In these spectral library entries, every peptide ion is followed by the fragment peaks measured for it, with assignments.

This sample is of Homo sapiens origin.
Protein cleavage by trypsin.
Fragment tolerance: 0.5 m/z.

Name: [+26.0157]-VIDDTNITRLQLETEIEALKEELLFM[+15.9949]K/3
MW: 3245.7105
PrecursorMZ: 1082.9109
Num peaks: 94
441.31 16
511.13 11
550.57 12
554.48 14
573.51 20
603.68 20
613.37 22
667.34 26
684.45 15
702.48 97
705.31 13
707.10 13
708.15 28
726.67 13
732.62 13
760.57 18
791.44 16
796.59 23 y6
797.50 25 b7
798.79 16
832.44 56
833.40 32
840.96 19
861.60 34
875.79 47
897.11 33
897.80 31
906.21 52
925.52 39 y7
926.82 44
927.70 81
953.96 36
1005.37 44
1008.72 46
1035.09 58
1051.86 52
1053.70 69 y8
1054.58 54
1056.42 107
1061.57 207
1062.18 999
1068.12 82
1110.93 29
1119.52 44
1120.42 40
1166.72 49 y9
1167.89 63 b10
1168.83 41 b10 isotope
1170.12 32
1178.08 35
1178.79 46
1203.04 54
1226.95 48
1237.77 27 y10
1276.75 60
1277.58 49
1291.02 46 b22++
1292.07 28
1295.88 46 b11
1296.90 36 b11 isotope
1347.99 57
1349.09 22
1349.93 33
1358.60 136
1359.48 48
1393.55 52
1394.71 88 b24-H2O++
1408.78 50 b12
1409.86 39 b12 isotope
1415.85 17
1459.04 19
1470.59 18
1471.48 25
1473.50 21
1477.82 26
1479.90 33 y12
1505.98 23
1519.66 24
1528.75 30
1536.47 18
1537.90 66 b13
1538.93 36 b13 isotope
1560.89 19
1580.77 10
1639.04 11 b14
1639.92 28
1645.37 12
1711.14 10
1750.72 11
1768.10 30 b15
1810.85 11
1881.19 21 b16
1882.04 22 b16 isotope
1883.25 10
Assignment confidence: 85%